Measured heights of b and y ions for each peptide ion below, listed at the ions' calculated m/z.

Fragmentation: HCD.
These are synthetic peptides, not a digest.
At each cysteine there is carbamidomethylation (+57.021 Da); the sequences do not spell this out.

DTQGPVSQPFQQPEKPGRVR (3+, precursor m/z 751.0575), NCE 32
175.119	5	y1
217.082	7	b2
345.140	6	b3
402.162	8	b4
469.780	6	y8++
671.373	6	y11++
719.899	78	y12++
783.929	17	y13++
827.445	58	y14++
876.979	10	y15++
925.505	72	y16++
954.016	100	y17++
1018.045	7	y18++

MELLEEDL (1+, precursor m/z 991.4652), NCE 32
132.102	5	y1
247.129	7	y2
261.090	100	b2
374.174	73	b3
376.171	2	y3
616.301	2	b5
731.382	1	y6

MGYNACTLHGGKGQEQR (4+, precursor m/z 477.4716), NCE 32
175.119	30	y1
189.069	26	b2
303.178	27	y2
332.837	6	y9+++
352.133	5	b3
404.214	11	y11+++
430.223	27	y8++
432.220	5	y3
457.558	17	y12+++
481.237	25	y13+++
498.752	97	y9++
519.251	18	y14+++
555.294	20	y10++
560.279	37	y4
573.606	62	y15+++
605.818	49	y11++
617.300	34	y5
685.833	76	y12++
721.352	82	y13++
745.395	4	y6
778.373	100	y14++
802.417	13	y7
859.438	48	y8
996.497	27	y9

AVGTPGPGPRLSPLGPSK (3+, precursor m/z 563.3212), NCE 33
147.113	4	y1
171.113	17	b2
228.134	6	b3
234.145	2	y2
329.182	4	b4
331.198	10	y3
388.219	11	y4
554.827	1	y11++
594.330	1	b13++
598.356	3	y6
603.354	9	y12++
631.864	10	y13++
680.391	100	y14++
685.388	1	y7
730.915	5	y15++
759.425	62	y16++
798.472	1	y8
808.960	2	y17++
1051.626	1	y10
1108.647	1	y11
1187.653	3	b13
1205.700	2	y12
1262.722	2	y13
1359.774	1	y14

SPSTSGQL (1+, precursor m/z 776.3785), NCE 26
185.092	12	b2
260.160	9	y2
272.124	5	b3
317.182	6	y3
373.172	30	b4
404.214	12	y4
460.204	38	b5
505.262	27	y5
517.225	23	b6
592.294	12	y6
645.284	100	b7
689.346	19	y7

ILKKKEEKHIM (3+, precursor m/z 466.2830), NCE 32
150.058	34	y1
227.175	21	b2
263.142	30	y2
521.789	25	y8++
567.853	77	b9++
585.837	86	y9++
624.395	23	b10++
642.379	100	y10++
914.476	37	y7
1042.571	32	y8

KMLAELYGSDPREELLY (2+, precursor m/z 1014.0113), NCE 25
182.081	2	y1
373.227	4	b3
444.264	4	b4
573.307	8	b5
686.391	14	b6
810.390	4	b14++
849.454	13	b7
866.932	12	b15++
919.488	100	y7
923.474	44	b16++
993.507	5	b9
1034.515	3	y8
1108.534	58	b10
1121.547	2	y9
1178.569	11	y10
1341.632	9	y11
1454.716	4	y12